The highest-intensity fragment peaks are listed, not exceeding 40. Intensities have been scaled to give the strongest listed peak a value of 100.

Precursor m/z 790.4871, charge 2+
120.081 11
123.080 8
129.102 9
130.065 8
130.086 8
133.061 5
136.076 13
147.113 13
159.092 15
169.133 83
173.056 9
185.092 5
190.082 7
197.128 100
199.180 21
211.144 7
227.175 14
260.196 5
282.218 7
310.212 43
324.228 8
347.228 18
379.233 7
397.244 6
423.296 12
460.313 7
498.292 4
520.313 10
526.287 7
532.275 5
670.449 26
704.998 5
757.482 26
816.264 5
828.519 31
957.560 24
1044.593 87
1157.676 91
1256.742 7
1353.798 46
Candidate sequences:
1) LLPVISEASPIISLK, 99%
Mods: none
Chemical formula: C74H130N16O21
Explained intensity: 86%
Bonds covered: 12 of 14
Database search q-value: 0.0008
From protein: Protein LTV1 homolog isoform X1 (LOC104244081, A0A1U7YEL7)
Position in protein: 397-411
Measured neutral mass: 1578.960 Da
Stretches of unproven order: P10-I11
Annotation:
* 197.128 = internal PV
* 1157.676 = y11
* 1044.593 = y10
* 169.133 = internal PV-28
* 1353.798 = y13
* 310.212 = internal LPV
* 828.519 = y8
* 757.482 = y7
* 670.449 = y6
* 957.560 = y9
* 199.180 = a2
* 347.228 = y3
* 227.175 = b2
* 147.113 = y1
* 423.296 = b4
* 129.102 = y1-18
* 130.086 = y1-17
* 324.228 = b3
* 1256.742 = y12
* 526.287 = internal PVISE
* 460.313 = y4
* 211.144 = internal LP
* 397.244 = internal PVIS
* 260.196 = y2
* 185.092 = internal SP

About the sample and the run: Biological source: Nicotiana benthamiana. Conditions of this sample: material: leaf; extract: streptavidin-enriched biotinylated proteins; treatment: biotin labelling; method: Q Exactive HF, top7; pooled peak list. Digest: trypsin. These are deconvoluted peaks, so an ion of higher charge, the precursor included, can appear at its 1+ m/z.